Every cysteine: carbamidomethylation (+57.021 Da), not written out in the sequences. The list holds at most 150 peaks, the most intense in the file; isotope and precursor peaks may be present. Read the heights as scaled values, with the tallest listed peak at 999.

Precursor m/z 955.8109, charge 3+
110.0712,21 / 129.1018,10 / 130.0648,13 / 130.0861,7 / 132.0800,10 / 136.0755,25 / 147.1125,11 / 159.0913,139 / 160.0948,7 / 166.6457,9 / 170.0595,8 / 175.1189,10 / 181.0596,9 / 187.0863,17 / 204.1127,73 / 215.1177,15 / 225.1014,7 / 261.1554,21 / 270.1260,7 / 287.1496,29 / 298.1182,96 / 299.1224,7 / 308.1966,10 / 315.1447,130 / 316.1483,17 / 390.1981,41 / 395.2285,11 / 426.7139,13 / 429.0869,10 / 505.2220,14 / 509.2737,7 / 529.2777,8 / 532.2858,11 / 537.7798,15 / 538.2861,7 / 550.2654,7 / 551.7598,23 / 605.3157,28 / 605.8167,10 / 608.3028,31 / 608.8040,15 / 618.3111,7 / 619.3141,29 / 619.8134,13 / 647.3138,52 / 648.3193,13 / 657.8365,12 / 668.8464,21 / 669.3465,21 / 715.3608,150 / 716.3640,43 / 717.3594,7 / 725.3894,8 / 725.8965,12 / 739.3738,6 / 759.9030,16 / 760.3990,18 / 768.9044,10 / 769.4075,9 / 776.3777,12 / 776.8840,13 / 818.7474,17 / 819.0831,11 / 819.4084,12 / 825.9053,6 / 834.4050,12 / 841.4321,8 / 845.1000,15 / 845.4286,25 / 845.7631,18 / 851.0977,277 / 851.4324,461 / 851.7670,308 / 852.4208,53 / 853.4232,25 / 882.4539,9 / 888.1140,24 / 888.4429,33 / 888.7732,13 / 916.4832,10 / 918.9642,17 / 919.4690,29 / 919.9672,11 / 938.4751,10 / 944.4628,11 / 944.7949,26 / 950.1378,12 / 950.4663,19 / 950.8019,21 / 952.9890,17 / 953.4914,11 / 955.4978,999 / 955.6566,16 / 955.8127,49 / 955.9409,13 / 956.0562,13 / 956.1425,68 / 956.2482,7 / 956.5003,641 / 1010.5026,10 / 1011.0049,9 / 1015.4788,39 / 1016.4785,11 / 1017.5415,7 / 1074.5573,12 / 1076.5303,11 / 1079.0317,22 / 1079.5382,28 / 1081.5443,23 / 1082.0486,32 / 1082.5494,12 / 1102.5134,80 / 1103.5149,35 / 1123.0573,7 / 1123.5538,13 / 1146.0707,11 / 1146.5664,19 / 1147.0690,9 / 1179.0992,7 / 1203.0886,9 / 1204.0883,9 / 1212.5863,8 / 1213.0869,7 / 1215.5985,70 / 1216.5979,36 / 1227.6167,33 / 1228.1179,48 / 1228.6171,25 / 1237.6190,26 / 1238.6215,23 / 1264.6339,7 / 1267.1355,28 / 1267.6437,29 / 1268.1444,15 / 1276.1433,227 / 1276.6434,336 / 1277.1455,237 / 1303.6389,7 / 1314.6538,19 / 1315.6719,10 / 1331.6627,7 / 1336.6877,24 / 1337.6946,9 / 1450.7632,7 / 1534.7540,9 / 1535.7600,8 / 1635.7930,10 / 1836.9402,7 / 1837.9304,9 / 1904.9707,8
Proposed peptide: WQPPLSHN[+0.9840]GVLTGYVLSYHPLDEGGK 99%
Theoretical neutral mass: 2864.4133 Da
Matched intensity: 58%
Cleavages seen: 20 of 25
Protein: Neural cell adhesion molecule L1 (L1CAM, P32004)
Protein positions: 938-963
Observed mass: 2864.411 Da
Order not shown by the fragments: W1-Q2, L5-S6, G9-L11
What each peak is:
- 110.0712: imm H
- 129.1018: y1-H2O
- 130.0861: y1-NH3
- 136.0755: imm Y
- 147.1125: y1
- 159.0913: imm W
- 160.0948: imm W M+1
- 187.0863: y4-NH3^2
- 261.1554: y3
- 287.1496: a2
- 298.1182: b2-NH3
- 299.1224: b2-NH3 M+1
- 308.1966: int(PPL)
- 315.1447: b2
- 316.1483: b2 M+1
- 390.1981: y4
- 395.2285: int(PPLS)
- 426.7139: y8^2
- 505.2220: y5
- 532.2858: int(PPLSH)
- 550.2654: b10-H2O^2
- 551.7598: y10^2
- 608.3028: y11^2
- 608.8040: y11^2 M+1
- 618.3111: y6
- 647.3138: int(PPLSHN[+0.9840])
- 648.3193: int(PPLSHN[+0.9840]) M+1
- 657.8365: y12^2
- 715.3608: y7
- 716.3640: y7 M+1
- 739.3738: y13^2
- 776.3777: b14^2
- 776.8840: b14^2 M+1
- 818.7474: y23^3
- 819.0831: y23^3 M+1
- 834.4050: y8-H2O
- 851.0977: y24^3
- 851.4324: y24^3 M+1
- 851.7670: y24^3 M+2
- 852.4208: y8
- 853.4232: y8 M+1
- 882.4539: b16^2
- 950.1378: precursor-NH3^3
- 950.4663: precursor-NH3^3 M+1
- 950.8019: precursor-NH3^3 M+2
- 952.9890: y18^2
- 953.4914: y18^2 M+1
- 955.8127: precursor^3
- 956.1425: precursor^3 M+1
- 1010.5026: y19^2
- 1011.0049: y19^2 M+1
- 1015.4788: y9
- 1016.4785: y9 M+1
- 1079.0317: y20^2
- 1079.5382: y20^2 M+1
- 1102.5134: y10
- 1103.5149: y10 M+1
- 1179.0992: y22^2
- 1215.5985: y11
- 1216.5979: y11 M+1
- 1227.6167: y23^2
- 1228.1179: y23^2 M+1
- 1228.6171: y23^2 M+2
- 1267.1355: y24-H2O^2
- 1267.6437: y24-H2O^2 M+1
- 1268.1444: y24-H2O^2 M+2
- 1276.1433: y24^2
- 1276.6434: y24^2 M+1
- 1277.1455: y24^2 M+2
- 1314.6538: y12
- 1331.6627: b12
- 1534.7540: y14
- 1535.7600: y14 M+1
- 1635.7930: y15
- 1904.9707: y18

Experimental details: The sample comes from Homo sapiens. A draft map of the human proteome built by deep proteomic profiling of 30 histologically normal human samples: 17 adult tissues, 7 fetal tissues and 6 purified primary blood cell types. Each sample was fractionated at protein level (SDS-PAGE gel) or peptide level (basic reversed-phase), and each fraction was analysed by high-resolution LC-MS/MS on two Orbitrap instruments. Sample conditions: clinical group: histologically normal; time: fetal; material: brain; extract: SDS-PAGE gel protein fractionation; method: gel fractionation, LTQ Orbitrap Velos; fraction: 04. Protein digestion was performed with trypsin. Peptides were fragmented with HCD.